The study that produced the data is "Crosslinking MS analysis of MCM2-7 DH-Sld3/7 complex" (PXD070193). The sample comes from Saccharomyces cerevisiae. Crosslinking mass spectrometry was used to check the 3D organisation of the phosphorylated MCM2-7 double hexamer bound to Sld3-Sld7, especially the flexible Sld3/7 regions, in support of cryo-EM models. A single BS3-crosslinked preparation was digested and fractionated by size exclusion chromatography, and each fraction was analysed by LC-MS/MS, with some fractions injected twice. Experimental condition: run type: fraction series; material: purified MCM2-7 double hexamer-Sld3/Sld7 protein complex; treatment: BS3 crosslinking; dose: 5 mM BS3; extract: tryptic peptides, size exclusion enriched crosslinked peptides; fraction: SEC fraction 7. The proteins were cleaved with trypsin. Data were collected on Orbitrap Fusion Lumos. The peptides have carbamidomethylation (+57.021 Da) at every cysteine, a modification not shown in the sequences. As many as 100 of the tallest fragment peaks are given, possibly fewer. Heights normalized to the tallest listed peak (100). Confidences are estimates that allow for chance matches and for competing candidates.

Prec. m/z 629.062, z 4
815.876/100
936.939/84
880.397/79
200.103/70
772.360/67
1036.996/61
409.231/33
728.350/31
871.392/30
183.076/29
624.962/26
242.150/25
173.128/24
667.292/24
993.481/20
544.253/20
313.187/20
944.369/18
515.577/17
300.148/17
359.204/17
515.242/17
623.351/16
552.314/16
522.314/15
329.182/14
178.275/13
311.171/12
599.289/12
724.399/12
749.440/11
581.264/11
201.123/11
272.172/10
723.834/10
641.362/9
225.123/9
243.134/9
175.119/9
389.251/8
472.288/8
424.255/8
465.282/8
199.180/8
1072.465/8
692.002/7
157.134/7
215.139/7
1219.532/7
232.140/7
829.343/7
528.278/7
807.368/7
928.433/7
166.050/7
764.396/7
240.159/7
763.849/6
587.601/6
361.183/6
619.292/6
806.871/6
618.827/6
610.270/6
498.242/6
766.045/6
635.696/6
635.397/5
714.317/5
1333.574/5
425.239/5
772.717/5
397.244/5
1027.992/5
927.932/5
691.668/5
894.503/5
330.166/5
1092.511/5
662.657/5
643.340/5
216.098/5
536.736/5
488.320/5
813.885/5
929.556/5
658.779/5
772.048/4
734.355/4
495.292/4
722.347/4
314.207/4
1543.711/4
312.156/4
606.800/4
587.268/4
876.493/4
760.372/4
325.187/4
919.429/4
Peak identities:
int. SI-28: 173.128
y(1): 175.119
b(2)-17: 183.076
b(2): 200.103
int. SI: 201.123
int. IE-28: 215.139
int. QS: 216.098
int. IE-18: 225.123
y(2): 232.140
int. QL: 242.150
int. IE: 243.134
y(5)^2: 300.148
int. LQS-18: 311.171
int. IES-18: 312.156
b(3): 313.187
int. SII: 314.207
int. PLN: 325.187
int. LQS: 329.182
int. IES: 330.166
y(3): 361.183
y(4): 498.242
y(13)^3: 515.242
y(13)^3+i: 515.577
b(5): 528.278
y(9)^2: 536.736
y(14)^3: 544.253
y(15)^3: 587.268
y(15)^3+i: 587.601
y(5): 599.289
y(10)^2: 610.270
b(6)-18: 623.351
y(16)^3: 624.962
b(6): 641.362
y(11)-17^2: 658.779
y(17)^3: 662.657
y(11)^2: 667.292
y(18)^3: 691.668
y(18)^3+i: 692.002
y(6): 714.317
y(12)^2: 723.834
y(19)^3: 734.355
y(13)-17^2: 763.849
y(20)^3: 772.048
y(13)^2: 772.360
y(14)-18^2: 806.871
y(14)-17^2: 807.368
y(14)^2: 815.876
y(7): 829.343
y(15)-18^2: 871.392
y(15)^2: 880.397
y(16)-18^2: 927.932
y(16)-17^2: 928.433
y(16)^2: 936.939
y(8): 944.369
y(17)^2: 993.481
y(18)-18^2: 1027.992
y(18)^2: 1036.996
y(9): 1072.465
y(19)-17^2: 1092.511
y(10): 1219.532
y(11): 1333.574
y(13): 1543.711
Peptide: AQLQSIIESPLNFKDDDTHEGR
Certainty: 99%
Other contenders: n/a
Modifications: none; Elemental formula: C107H169N31O39; Matched intensity: 76%; Bonds covered: 20 of 21; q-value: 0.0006; From protein: DNA replication regulator SLD3 (SLD3, P53135); Position in protein: 614-635; Protein's organism: Saccharomyces cerevisiae; Order taken from the database: A1-Q2